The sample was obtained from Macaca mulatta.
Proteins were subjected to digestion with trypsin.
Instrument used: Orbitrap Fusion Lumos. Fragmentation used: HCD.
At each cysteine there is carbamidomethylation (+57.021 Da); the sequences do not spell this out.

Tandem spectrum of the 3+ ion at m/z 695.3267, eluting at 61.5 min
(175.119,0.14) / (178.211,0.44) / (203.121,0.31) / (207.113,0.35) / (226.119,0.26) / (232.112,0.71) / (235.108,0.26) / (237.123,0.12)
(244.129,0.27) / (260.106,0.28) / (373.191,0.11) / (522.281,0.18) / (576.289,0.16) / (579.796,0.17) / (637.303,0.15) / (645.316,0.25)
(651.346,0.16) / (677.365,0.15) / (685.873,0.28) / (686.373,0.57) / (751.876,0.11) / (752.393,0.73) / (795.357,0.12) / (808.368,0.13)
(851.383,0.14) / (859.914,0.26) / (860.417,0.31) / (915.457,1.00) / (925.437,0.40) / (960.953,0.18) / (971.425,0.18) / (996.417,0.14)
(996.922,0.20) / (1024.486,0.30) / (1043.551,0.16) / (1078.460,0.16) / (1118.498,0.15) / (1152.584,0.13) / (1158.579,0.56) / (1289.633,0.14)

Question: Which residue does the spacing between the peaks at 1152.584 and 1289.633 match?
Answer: The gap is 137.049, which matches histidine (H), residue mass 137.059.

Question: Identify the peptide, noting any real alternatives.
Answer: YAMSEAAAHKYGIDWASGR
P(correct): 99%

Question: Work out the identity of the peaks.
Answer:
mz,ion
175.12,y1
207.11,a2
235.11,b2
576.29,y5
645.32,y11++
751.88,y14++
859.91,y16++
860.42,y16++ iso1
925.44,y17++
960.95,y18++
1024.49,y9
1152.58,y10
1289.63,y11
Likely interfering peptide: VMDKYTFELSR (2+, m/z 694.85): b5 637.30, y5 651.35, y6 752.39, y7 915.46, y8 1043.55, y9 1158.58